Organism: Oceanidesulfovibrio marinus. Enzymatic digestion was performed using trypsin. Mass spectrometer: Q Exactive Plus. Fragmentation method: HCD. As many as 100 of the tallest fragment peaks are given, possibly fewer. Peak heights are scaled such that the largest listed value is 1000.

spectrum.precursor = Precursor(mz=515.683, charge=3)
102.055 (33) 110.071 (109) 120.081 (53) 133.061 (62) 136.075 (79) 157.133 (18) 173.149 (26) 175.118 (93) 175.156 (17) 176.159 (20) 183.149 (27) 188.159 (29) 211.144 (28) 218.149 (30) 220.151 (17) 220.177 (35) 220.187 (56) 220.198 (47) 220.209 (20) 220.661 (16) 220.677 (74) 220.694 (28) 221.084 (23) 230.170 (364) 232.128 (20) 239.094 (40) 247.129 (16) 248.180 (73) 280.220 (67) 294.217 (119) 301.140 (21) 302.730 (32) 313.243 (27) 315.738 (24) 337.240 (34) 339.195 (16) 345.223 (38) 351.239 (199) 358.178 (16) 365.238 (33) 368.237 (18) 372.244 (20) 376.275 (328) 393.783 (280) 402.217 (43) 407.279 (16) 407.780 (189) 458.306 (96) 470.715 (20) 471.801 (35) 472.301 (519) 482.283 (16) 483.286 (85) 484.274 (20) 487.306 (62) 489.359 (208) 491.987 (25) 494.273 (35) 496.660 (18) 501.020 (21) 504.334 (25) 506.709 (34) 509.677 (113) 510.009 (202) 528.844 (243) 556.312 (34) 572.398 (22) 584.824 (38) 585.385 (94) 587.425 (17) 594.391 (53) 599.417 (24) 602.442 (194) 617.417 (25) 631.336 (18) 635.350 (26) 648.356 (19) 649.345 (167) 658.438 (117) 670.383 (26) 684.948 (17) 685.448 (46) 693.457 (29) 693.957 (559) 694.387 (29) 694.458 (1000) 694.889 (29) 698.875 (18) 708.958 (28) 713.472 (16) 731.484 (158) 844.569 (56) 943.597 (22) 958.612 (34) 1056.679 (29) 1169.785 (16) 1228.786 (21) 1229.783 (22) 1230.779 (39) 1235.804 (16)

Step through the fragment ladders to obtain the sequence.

The precursor at m/z 515.683 with charge 3+ has a neutral mass of 1544.027 Da.

y series | from C-terminus | start H2O + H+ (19.018):
y1 376.275: +357.257 = K(+229.16)
y2 489.359: +113.084 = L/I
y3 602.442: +113.083 = L/I
y4 731.484: +129.042 = E
y5 844.569: +113.085 = L/I
y6 958.612: +114.043 = N
From the final y ion to the full peptide (MH+): 586.42 = K(+229.16) with the terminal +229.16

b series, read from the N-terminus, beginning at a proton (1.007):
b1 587.425: +586.418 = K(+229.16) with the terminal +229.16
b? 943.597: +356.172 = a stretch that the mass alone does not identify
b? 1056.679: +113.082 = L/I
Remainder from the last b ion to MH+ minus water: 470.34 = a gap that fits K(+229.16) + L/I (order open)

Calculated mass 1544.027 Da; matched peptide [TMT6plex]-K[TMT6plex]NIELLK[TMT6plex]. The steps do not tell L from I, so the letters chosen there are not shown by the ladders.

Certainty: 0.99
Assignments: {"102.055": "imm. E", "230.170": "whole tag", "294.217": "b(1) 2+", "351.239": "b(2) 2+", "376.275": "y(1)", "407.780": "b(3) 2+", "472.301": "b(4) 2+", "489.359": "y(2)", "509.677": "prec-H2O 3+", "510.009": "prec-NH3 3+", "528.844": "b(5) 2+", "585.385": "b(6) 2+", "587.425": "b(1)", "602.442": "y(3)", "713.472": "y(4)-H2O", "731.484": "y(4)", "844.569": "y(5)", "943.597": "b(4)", "958.612": "y(6)", "1056.679": "b(5)"}